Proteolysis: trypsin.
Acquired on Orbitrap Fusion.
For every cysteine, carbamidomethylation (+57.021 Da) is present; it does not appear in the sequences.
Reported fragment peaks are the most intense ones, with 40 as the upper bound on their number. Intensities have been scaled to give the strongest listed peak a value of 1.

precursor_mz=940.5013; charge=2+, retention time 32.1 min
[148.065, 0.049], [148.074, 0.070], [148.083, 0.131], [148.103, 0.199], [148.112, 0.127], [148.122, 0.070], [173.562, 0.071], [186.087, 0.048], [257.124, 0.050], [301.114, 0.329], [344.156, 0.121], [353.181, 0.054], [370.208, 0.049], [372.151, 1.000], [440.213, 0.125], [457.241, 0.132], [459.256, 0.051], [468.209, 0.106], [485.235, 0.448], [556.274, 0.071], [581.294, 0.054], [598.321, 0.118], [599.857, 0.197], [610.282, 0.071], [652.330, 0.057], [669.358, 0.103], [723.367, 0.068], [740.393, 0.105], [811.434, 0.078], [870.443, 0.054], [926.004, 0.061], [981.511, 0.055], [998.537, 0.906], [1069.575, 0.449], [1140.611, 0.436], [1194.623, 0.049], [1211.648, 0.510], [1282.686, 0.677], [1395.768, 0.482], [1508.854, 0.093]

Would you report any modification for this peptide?
None to report.

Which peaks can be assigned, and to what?
| m/z | ion |
|---|---|
| 459.256 | y4 |
| 998.537 | y9 |
| 1069.575 | y10 |
| 1140.611 | y11 |
| 1211.648 | y12 |
| 1282.686 | y13 |
| 1395.768 | y14 |
| 1508.854 | y15 |
| 301.114 | b3 |
| 372.151 | b4 |
| 485.235 | b5 |
| 598.321 | b6 |
| 669.358 | b7 |
| 740.393 | b8 |
| 811.434 | b9 |
| 981.511 | y9-NH3 |
| 1194.623 | y12-NH3 |
| 468.209 | b5-NH3 |
| 581.294 | b6-NH3 |
| 652.330 | b7-NH3 |
| 723.367 | b8-NH3 |
| 344.156 | a4 |
| 457.241 | a5 |
| 186.087 | internal AN |
| 257.124 | internal ANA |
| 370.208 | internal ANAI |

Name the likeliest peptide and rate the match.
DANAIIAAAAPNATRPNTK [99%]

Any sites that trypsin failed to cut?
Missed cleavages: none.

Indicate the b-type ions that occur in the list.
b3, b4, b5, b6, b7, b8 and b9.

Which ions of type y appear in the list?
y4, y9, y10, y11, y12, y13, y14 and y15.

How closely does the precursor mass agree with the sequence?
Referenced to the computed m/z of 940.5029, the error is -1.7 ppm.